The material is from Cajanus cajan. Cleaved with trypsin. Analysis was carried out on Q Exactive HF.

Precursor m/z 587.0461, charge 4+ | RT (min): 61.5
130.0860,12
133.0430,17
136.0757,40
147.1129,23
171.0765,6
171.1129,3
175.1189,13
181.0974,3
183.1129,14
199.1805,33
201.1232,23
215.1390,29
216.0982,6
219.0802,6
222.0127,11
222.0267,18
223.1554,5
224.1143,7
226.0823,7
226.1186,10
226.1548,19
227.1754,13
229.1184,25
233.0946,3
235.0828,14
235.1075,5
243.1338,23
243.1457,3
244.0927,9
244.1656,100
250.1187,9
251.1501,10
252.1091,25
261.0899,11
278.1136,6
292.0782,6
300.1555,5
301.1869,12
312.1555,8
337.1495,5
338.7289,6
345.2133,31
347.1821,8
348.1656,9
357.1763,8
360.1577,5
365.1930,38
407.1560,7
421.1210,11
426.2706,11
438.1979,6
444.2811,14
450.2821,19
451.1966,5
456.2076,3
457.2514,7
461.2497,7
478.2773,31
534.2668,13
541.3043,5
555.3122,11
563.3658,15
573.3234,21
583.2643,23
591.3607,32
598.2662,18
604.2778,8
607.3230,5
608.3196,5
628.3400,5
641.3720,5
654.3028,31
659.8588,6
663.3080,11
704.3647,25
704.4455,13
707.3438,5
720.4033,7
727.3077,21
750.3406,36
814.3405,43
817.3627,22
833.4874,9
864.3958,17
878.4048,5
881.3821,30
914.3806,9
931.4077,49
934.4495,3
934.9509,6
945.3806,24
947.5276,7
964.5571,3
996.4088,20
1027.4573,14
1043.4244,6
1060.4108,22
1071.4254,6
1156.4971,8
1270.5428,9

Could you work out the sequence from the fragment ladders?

The precursor m/z of 587.0461 at charge 4+ translates to a neutral mass of 2344.155 Da.

y series | from C-terminus | start H2O + H+ (19.018):
y1 147.1129: +128.0951 = K
y2 244.1656: +97.0527 = P
y3 345.2133: +101.0477 = T
y4 444.2811: +99.0678 = V
y5 573.3234: +129.0423 = E
y6 704.3647: +131.0413 = M
y7 864.3958: +160.0311 = C(+57.02)
y8 1027.4573: +163.0615 = Y
y9 1156.4971: +129.0398 = E
y10 1270.5428: +114.0457 = N
From the end of the y ladder to the whole peptide (MH+): 1074.62 = an unread stretch

b ladder (N-terminus first), start = proton (1.007):
b2 227.1754: +226.1681 = tentatively L/I + L/I
b4 478.2773: +251.1019 = a gap, perhaps H + N
b5 591.3607: +113.0834 = L/I
b6 704.4455: +113.0848 = L/I
b7 833.4874: +129.0419 = E
b8 947.5276: +114.0402 = N

Joining the ladders at b 947.5276 and y 1270.5428: 128.10 = K

Partial sequence: [226.1681 Da][251.1019 Da]LLENKNEYC(+57.02)MEVTPK. L is written for L/I.

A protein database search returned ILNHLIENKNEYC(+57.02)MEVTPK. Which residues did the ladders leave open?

Gap 226.1681 -> IL (226.168)
Gap 251.1019 -> NH (251.102)
The whole peptide comes to 2344.156 Da, against 2344.155 measured.

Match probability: 99%
What each peak is:
y1-NH3 130.0860
imm C(cam) 133.0430
imm Y 136.0757
y1 147.1129
a2 199.1805
y2-H2O 226.1548
b2 227.1754
y2 244.1656
y3 345.2133
internal IEN 357.1763
internal MEV 360.1577
internal LNH 365.1930
internal NEY 407.1560
internal C(+57.02)ME 421.1210
y4-H2O 426.2706
y4 444.2811
a4 450.2821
b4-NH3 461.2497
b4 478.2773
y5-H2O 555.3122
a5 563.3658
y5 573.3234
b5 591.3607
b11++ 659.8588
y6 704.3647
b6 704.4455
b7 833.4874
y7 864.3958
b14-NH3++ 878.4048
y15++ 934.4495
y15++ iso1 934.9509
b8 947.5276
y8 1027.4573
y9 1156.4971
y10 1270.5428